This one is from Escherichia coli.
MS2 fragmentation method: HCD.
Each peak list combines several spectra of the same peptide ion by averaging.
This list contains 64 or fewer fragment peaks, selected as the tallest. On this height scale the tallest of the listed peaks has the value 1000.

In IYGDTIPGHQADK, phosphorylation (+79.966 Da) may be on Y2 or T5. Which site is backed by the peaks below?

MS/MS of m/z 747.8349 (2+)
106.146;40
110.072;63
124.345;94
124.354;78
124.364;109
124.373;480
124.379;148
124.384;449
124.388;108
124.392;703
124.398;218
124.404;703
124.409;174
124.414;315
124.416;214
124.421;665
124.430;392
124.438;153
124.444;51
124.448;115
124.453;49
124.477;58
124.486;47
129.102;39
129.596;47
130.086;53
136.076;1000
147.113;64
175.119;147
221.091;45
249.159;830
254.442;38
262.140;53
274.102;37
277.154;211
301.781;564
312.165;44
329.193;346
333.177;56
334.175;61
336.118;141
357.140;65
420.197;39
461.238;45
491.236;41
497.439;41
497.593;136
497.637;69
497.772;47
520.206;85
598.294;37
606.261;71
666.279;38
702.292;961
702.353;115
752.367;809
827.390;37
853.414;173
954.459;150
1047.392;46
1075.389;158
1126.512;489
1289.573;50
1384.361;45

T5 carries the modification: IYGDT[Phospho]IPGHQADK. b2+ at 277.154 and b3+ at 334.175 will fit T5 but will not fit Y2.

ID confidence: very high
Fragment matches: 110.072 -> imm H, 129.102 -> y1-H2O+, 130.086 -> y1-NH3+, 136.076 -> imm Y, 147.113 -> y1+, 249.159 -> a2+, 262.140 -> y2+, 277.154 -> b2+, 333.177 -> y3+, 334.175 -> b3+, 336.118 -> int YGD, 420.197 -> int PGHQ, 461.238 -> y4+, 491.236 -> int PGHQA, 598.294 -> y5+, 606.261 -> int PGHQAD, 752.367 -> y7+